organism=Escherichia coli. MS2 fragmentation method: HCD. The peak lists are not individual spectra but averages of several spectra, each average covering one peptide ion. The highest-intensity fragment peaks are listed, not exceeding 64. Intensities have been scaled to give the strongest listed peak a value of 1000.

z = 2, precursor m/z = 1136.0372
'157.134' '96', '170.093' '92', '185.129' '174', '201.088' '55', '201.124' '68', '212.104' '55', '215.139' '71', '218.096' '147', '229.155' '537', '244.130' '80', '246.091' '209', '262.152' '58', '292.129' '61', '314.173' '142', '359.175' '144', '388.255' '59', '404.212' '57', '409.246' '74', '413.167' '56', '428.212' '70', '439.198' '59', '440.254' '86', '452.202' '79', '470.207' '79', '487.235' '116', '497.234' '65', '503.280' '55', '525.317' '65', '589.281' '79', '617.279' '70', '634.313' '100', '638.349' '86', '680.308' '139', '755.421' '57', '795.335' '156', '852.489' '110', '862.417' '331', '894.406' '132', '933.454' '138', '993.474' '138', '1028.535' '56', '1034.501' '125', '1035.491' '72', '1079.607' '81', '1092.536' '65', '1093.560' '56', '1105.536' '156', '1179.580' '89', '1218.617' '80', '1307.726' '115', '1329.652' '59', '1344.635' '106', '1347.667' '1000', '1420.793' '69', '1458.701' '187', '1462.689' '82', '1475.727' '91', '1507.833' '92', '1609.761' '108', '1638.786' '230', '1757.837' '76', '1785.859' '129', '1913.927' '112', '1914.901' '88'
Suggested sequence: ADGGTLFFDELATAPMMVQEK - secure
Molecular formula: C100H155N23O33S2
Matched intensity: 35%
Bonds covered: 10 of 20
Order not fixed by the main ion series: A1-F7, P15-M17, Q19-K21
Fragment matches: 244.130 (internal ATA), 314.173 (internal ELA), 359.175 (internal MVQ), 404.212 (y3), 497.234 (b6-H2O), 503.280 (y4), 862.417 (y7), 933.454 (y8), 1034.501 (y9), 1035.491 (y9 iso1), 1105.536 (y10), 1218.617 (y11), 1329.652 (y12-H2O), 1347.667 (y12), 1462.689 (y13), 1609.761 (y14)